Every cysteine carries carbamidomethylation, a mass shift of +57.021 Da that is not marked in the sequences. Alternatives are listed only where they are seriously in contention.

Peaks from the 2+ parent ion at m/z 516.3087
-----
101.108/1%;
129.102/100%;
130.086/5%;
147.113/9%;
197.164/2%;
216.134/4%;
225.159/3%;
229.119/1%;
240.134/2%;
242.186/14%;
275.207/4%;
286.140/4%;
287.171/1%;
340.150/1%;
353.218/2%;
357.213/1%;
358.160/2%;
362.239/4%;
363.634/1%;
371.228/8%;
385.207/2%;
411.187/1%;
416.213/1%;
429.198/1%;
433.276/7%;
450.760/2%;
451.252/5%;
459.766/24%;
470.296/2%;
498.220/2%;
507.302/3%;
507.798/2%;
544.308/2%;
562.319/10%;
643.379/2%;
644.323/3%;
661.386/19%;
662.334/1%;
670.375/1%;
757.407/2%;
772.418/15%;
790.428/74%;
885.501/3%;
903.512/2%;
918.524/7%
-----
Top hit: LKEVEASKK (confidence 99%)
Modified residues: none
Elemental formula: C45H82N12O15
Calculated mass: 1030.6023 Da
Precursor error: +0.6 ppm
Explained intensity: 94%
Backbone bonds with an ion: 8 of 8
Species: Homo sapiens
Explained peaks: 147.113 -> y1 | 275.207 -> y2 | 362.239 -> y3 | 433.276 -> y4 | 562.319 -> y5 | 661.386 -> y6 | 790.428 -> y7 | 918.524 -> y8 | 459.766 -> y8++ | 242.186 -> b2 | 371.228 -> b3 | 470.296 -> b4 | 670.375 -> b6 | 757.407 -> b7 | 885.501 -> b8 | 129.102 -> y1-H2O | 130.086 -> y1-NH3 | 544.308 -> y5-H2O | 643.379 -> y6-H2O | 772.418 -> y7-H2O | 450.760 -> y8-H2O++ | 451.252 -> y8-NH3++ | 225.159 -> b2-NH3 | 353.218 -> b3-H2O | 507.302 -> parent-H2O++ | 507.798 -> parent-NH3++ | 216.134 -> internal-SK | 229.119 -> internal-EV | 287.171 -> internal-ASK | 340.150 -> internal-EVE-H2O | 357.213 -> internal-KEV | 358.160 -> internal-EVE | 416.213 -> internal-EASK | 429.198 -> internal-EVEA | 101.108 -> immonium K

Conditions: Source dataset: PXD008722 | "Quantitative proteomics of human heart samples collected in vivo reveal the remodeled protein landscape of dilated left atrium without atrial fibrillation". Material from Homo sapiens was analysed. Sample details: material: right atrium biopsy; clinical group: mitral valve regurgitation; fraction: 9. The protease here was trypsin. Fragmentation: HCD; instrument: Q Exactive.